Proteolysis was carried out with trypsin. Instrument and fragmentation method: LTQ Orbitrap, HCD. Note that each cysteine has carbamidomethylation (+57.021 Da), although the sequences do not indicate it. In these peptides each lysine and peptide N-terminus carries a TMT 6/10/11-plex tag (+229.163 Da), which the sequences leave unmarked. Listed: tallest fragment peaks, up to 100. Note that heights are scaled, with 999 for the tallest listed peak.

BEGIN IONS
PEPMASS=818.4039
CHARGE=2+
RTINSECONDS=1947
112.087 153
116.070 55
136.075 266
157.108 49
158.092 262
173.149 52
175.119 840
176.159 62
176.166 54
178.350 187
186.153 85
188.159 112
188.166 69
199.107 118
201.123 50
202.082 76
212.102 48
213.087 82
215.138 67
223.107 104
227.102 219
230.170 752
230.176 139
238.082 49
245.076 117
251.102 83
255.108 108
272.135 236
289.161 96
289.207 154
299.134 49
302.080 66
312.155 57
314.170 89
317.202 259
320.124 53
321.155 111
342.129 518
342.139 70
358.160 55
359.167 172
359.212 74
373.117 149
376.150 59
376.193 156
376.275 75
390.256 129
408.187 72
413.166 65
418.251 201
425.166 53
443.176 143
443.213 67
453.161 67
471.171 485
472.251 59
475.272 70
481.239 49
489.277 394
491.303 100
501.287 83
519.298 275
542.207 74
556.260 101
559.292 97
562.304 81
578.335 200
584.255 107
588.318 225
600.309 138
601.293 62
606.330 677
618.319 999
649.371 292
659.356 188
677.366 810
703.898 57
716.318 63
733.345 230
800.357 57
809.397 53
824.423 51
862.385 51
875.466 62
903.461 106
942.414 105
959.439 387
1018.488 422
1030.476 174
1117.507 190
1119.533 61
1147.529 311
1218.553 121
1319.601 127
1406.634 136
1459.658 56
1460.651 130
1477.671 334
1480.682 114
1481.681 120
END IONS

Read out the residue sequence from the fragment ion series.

The neutral mass calculated from the precursor m/z 818.4039 and charge 2+ is 1634.793 Da.

y series read C-terminus first; origin at water plus a proton (19.018):
y1 175.119: +156.101 = R
y2 289.161: +114.042 = N
y3 376.193: +87.032 = S
y4 489.277: +113.084 = L/I
y5 618.319: +129.042 = E
y6 733.345: +115.026 = D
y7 862.385: +129.040 = E
y8 959.439: +97.054 = P
y9 1030.476: +71.037 = A
y10 1117.507: +87.031 = S
y11 1218.553: +101.046 = T
y12 1319.601: +101.048 = T
Remaining mass between the last y ion and MH+: 316.20 = S with the terminal +229.16

b series, read from the N-terminus, beginning at a proton (1.007):
b1 317.202: +316.195 = S with the terminal +229.16
b2 418.251: +101.049 = T
b3 519.298: +101.047 = T
b4 606.330: +87.032 = S
b5 677.366: +71.036 = A
b7 903.461: +226.095 = possibly E + P
b8 1018.488: +115.027 = D
b9 1147.529: +129.041 = E

Answer: the peptide is STTSAPEDEISNR, with calculated mass 1634.795 Da. The masses do not tell L from I, so that choice is not read from the ladders.

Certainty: very strong, 99%
Ions assigned: 112.087 = immonium R-NH3, 157.108 = y1-H2O, 158.092 = y1-NH3, 175.119 = y1, 199.107 = internal PE-CO, 201.123 = internal IS, 202.082 = internal SN, 227.102 = internal PE, 230.170 = whole tag, 245.076 = internal ED, 272.135 = y2-NH3, 289.161 = y2, 289.207 = a1, 317.202 = b1, 342.129 = internal PED, 358.160 = internal DEI, 359.167 = y3-NH3, 376.193 = y3, 390.256 = a2, 413.166 = internal APED, 418.251 = b2, 471.171 = internal PEDE, 472.251 = y4-NH3, 489.277 = y4, 491.303 = a3, 501.287 = b3-H2O, 519.298 = b3, 578.335 = a4, 584.255 = internal PEDEI, 588.318 = b4-H2O, 600.309 = y5-H2O, 601.293 = y5-NH3, 606.330 = b4, 618.319 = y5, 649.371 = a5, 659.356 = b5-H2O, 677.366 = b5, 716.318 = y6-NH3, 733.345 = y6, 809.397 = parent-H2O²⁺, 862.385 = y7, 875.466 = a7, 903.461 = b7, 942.414 = y8-NH3, 959.439 = y8, 1018.488 = b8, 1030.476 = y9, 1117.507 = y10, 1119.533 = a9, 1147.529 = b9, 1218.553 = y11, 1319.601 = y12